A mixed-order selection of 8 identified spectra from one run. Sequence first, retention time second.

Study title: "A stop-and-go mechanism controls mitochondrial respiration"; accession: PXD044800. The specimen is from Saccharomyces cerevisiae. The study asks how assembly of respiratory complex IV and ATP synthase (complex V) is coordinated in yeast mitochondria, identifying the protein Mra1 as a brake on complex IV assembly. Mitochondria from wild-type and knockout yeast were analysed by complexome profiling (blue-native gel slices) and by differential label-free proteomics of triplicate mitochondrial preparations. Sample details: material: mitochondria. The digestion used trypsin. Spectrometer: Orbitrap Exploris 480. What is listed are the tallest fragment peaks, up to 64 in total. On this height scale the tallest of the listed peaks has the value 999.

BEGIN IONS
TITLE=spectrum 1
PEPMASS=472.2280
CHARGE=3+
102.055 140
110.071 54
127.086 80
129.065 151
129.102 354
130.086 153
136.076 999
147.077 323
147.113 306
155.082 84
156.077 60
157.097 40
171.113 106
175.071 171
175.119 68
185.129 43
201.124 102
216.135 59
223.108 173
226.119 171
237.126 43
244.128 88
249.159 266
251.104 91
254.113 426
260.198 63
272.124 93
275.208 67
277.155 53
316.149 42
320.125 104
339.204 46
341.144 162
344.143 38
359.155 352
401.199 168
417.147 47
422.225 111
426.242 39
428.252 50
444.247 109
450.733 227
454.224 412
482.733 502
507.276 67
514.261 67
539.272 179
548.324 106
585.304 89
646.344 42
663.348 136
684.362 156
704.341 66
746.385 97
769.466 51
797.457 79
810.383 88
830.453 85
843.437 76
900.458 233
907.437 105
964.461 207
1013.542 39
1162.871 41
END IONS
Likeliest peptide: SSYLGPM[Oxidation]DC[Carbamidomethyl]LKK
Conf.: firm
What each peak is: 127.086 (int GP-CO); 129.102 (y1-H2O); 130.086 (y1-NH3); 136.076 (immonium Y); 147.077 (a2); 147.113 (y1); 155.082 (int GP); 171.113 (int LG); 175.071 (b2); 223.108 (int SY-CO); 249.159 (int YL-CO); 251.104 (int SY); 275.208 (y2); 277.155 (int YL); 320.125 (b3-H2O); 422.225 (y7-CH4SO++); 450.733 (y8-CH4SO++); 454.224 (y7++); 482.733 (y8++); 507.276 (y9-CH4SO++); 539.272 (y9++); 548.324 (y4); 663.348 (y5); 746.385 (y6-CH4SO); 810.383 (y6); 843.437 (y7-CH4SO); 900.458 (y8-CH4SO); 907.437 (y7); 964.461 (y8); 1013.542 (y9-CH4SO)
tR = 60.2 min

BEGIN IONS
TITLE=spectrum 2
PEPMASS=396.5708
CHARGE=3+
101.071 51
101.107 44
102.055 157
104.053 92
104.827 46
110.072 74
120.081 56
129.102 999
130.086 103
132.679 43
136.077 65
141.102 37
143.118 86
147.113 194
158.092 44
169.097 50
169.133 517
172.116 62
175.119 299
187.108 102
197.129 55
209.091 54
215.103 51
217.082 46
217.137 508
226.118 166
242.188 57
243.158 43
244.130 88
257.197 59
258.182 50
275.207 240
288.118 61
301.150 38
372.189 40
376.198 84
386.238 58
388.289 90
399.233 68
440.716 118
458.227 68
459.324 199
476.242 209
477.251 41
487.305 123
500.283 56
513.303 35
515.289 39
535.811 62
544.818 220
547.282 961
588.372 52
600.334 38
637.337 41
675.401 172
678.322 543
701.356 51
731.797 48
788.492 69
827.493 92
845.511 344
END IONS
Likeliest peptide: VDKGLSEAIKK
Conf.: firm
What each peak is: 101.107 (immonium K); 102.055 (immonium E); 129.102 (y1-H2O); 130.086 (y1-NH3); 147.113 (y1); 187.108 (a2); 215.103 (b2); 257.197 (y2-H2O); 258.182 (y2-NH3); 275.207 (y2); 288.118 (int SEA); 301.150 (int DKG); 386.238 (y7-NH3++); 388.289 (y3); 459.324 (y4); 487.305 (y9++); 513.303 (b5); 535.811 (y10-H2O++); 544.818 (y10++); 588.372 (y5); 600.334 (b6); 675.401 (y6); 788.492 (y7); 827.493 (y8-H2O); 845.511 (y8)
tR = 41.5 min

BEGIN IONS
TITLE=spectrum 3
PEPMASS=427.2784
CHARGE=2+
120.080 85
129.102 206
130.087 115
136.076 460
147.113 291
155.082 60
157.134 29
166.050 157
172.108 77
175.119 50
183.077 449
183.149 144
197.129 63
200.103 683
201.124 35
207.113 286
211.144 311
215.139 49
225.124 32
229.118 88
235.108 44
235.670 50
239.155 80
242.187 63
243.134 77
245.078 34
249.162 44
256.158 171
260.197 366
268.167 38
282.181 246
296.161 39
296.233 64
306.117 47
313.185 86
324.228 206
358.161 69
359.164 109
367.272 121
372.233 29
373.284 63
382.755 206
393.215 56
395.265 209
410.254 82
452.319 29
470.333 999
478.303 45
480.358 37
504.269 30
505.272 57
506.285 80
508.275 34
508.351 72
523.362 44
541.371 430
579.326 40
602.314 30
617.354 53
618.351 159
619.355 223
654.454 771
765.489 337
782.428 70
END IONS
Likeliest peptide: AQLAPLIK
Conf.: firm
What each peak is: 129.102 (y1-H2O); 130.087 (y1-NH3); 147.113 (y1); 172.108 (a2); 183.077 (b2-NH3); 183.149 (int PL-CO); 200.103 (b2); 211.144 (int PL); 235.670 (y4++); 242.187 (y2-H2O); 260.197 (y2); 282.181 (int LAP); 296.161 (b3-NH3); 313.185 (b3); 324.228 (int PLI); 373.284 (y3); 395.265 (int LAPL); 470.333 (y4); 541.371 (y5); 654.454 (y6); 765.489 (y7-NH3)
tR = 77.9 min

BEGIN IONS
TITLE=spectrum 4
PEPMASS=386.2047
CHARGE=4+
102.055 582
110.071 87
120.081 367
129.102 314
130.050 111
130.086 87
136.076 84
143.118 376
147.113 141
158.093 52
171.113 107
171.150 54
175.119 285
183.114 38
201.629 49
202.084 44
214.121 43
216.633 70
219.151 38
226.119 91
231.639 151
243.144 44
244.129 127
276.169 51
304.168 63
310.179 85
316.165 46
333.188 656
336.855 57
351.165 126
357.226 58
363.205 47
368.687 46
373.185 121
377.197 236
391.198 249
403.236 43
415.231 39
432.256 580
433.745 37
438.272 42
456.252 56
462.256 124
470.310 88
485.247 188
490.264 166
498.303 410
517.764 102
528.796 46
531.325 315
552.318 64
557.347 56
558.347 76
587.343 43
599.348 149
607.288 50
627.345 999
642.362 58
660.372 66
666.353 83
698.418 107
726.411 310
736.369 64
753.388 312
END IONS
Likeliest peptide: DKFVEGLSNNKYK
Conf.: firm
What each peak is: 102.055 (immonium E); 120.081 (immonium F); 129.102 (y1-H2O); 130.086 (y1-NH3); 136.076 (immonium Y); 147.113 (y1); 226.119 (b2-H2O); 244.129 (b2); 310.179 (y2); 363.205 (a3); 368.687 (y6-NH3++); 373.185 (b3-H2O); 377.197 (y6++); 391.198 (b3); 433.745 (y7++); 438.272 (y3); 462.256 (y8++); 490.264 (b4); 517.764 (y9-H2O++); 552.318 (y4); 666.353 (y5); 736.369 (y6-NH3); 753.388 (y6)
tR = 64.9 min

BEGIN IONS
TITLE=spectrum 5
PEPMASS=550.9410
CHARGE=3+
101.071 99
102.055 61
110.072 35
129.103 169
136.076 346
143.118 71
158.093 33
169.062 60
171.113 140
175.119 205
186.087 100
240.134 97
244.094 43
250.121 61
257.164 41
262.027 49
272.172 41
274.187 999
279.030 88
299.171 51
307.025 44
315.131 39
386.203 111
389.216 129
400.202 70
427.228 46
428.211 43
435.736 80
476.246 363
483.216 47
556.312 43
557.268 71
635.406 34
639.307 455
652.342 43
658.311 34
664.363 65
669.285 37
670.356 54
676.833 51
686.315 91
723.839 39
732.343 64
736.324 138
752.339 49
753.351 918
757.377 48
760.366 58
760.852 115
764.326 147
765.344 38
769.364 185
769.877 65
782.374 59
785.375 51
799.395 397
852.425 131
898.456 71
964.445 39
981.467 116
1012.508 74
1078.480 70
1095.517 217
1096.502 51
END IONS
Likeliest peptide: LGQEKNEVNYSDVR
Conf.: firm
What each peak is: 101.071 (immonium Q); 102.055 (immonium E); 136.076 (immonium Y); 143.118 (a2); 158.093 (y1-NH3); 171.113 (b2); 175.119 (y1); 186.087 (int GQ); 244.094 (int NE); 257.164 (y2-NH3); 274.187 (y2); 299.171 (b3); 315.131 (int GQE); 386.203 (int QEK); 389.216 (y3); 400.202 (b7++); 428.211 (b4); 476.246 (y4); 556.312 (b5); 639.307 (y5); 652.342 (b6-H2O); 670.356 (b6); 676.833 (y11++); 732.343 (y12-NH3++); 736.324 (y6-NH3); 753.351 (y6); 760.366 (y13-H2O++); 760.852 (y13-NH3++); 769.364 (y13++); 782.374 (b7-NH3); 799.395 (b7); 852.425 (y7); 898.456 (b8); 964.445 (y8-NH3); 981.467 (y8); 1012.508 (b9); 1078.480 (y9-NH3); 1095.517 (y9)
tR = 57.0 min

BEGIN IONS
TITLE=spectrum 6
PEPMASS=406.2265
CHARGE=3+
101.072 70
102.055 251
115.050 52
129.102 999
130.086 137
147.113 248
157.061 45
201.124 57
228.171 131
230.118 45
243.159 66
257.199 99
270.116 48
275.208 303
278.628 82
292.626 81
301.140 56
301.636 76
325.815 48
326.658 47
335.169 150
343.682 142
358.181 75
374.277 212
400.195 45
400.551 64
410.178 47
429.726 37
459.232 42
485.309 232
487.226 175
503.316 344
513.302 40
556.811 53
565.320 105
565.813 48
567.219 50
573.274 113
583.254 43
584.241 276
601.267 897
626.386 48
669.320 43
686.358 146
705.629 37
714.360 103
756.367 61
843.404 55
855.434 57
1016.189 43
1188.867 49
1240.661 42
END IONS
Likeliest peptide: SNRENIEVKK
Conf.: firm
What each peak is: 102.055 (immonium E); 129.102 (y1-H2O); 130.086 (y1-NH3); 147.113 (y1); 228.171 (int VK); 243.159 (y4-H2O++); 257.199 (y2-H2O); 275.208 (y2); 292.626 (b5-NH3++); 301.140 (b5++); 358.181 (b3); 374.277 (y3); 400.195 (int NRE); 400.551 (precursor-NH3+++); 459.232 (a4); 485.309 (y4-H2O); 487.226 (b4); 503.316 (y4); 556.811 (y9-NH3++); 565.320 (y9++); 573.274 (a5); 583.254 (b5-H2O); 584.241 (b5-NH3); 601.267 (b5); 686.358 (a6); 714.360 (b6); 843.404 (b7)
tR = 24.2 min

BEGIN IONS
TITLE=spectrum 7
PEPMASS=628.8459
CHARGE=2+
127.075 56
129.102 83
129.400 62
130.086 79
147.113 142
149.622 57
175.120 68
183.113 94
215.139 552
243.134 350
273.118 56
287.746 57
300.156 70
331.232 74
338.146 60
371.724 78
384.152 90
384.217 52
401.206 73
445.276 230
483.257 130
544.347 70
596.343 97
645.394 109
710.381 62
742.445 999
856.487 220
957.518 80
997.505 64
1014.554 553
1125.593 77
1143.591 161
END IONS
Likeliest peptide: IEGTNPTVNAIK
Conf.: firm
What each peak is: 129.102 (y1-H2O); 130.086 (y1-NH3); 147.113 (y1); 215.139 (a2); 243.134 (b2); 273.118 (int GTN); 300.156 (b3); 331.232 (y3); 371.724 (y7++); 401.206 (b4); 445.276 (y4); 483.257 (int PTVNA); 544.347 (y5); 596.343 (int PTVNAI); 645.394 (y6); 742.445 (y7); 856.487 (y8); 997.505 (b10); 1014.554 (y10); 1125.593 (y11-H2O); 1143.591 (y11)
tR = 61.7 min

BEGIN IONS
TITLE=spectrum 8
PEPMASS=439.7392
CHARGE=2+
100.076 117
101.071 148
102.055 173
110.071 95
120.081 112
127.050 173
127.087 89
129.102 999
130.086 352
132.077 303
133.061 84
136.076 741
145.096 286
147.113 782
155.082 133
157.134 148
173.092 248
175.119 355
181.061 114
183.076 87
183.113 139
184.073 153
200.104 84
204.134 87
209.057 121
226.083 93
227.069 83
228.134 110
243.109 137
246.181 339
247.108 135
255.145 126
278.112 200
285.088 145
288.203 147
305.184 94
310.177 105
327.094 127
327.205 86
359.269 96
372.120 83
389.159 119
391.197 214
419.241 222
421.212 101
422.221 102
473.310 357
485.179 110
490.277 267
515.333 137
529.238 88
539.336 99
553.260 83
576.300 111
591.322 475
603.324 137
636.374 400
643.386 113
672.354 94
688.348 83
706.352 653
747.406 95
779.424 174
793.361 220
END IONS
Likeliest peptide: NQYNIVK
Conf.: firm
What each peak is: 101.071 (immonium Q); 129.102 (y1-H2O); 130.086 (y1-NH3); 136.076 (immonium Y); 147.113 (y1); 226.083 (b2-NH3); 243.109 (b2); 246.181 (y2); 310.177 (y5-NH3++); 327.205 (int NIV); 359.269 (y3); 391.197 (int YNI); 473.310 (y4); 636.374 (y5); 747.406 (y6-NH3)
tR = 50.1 min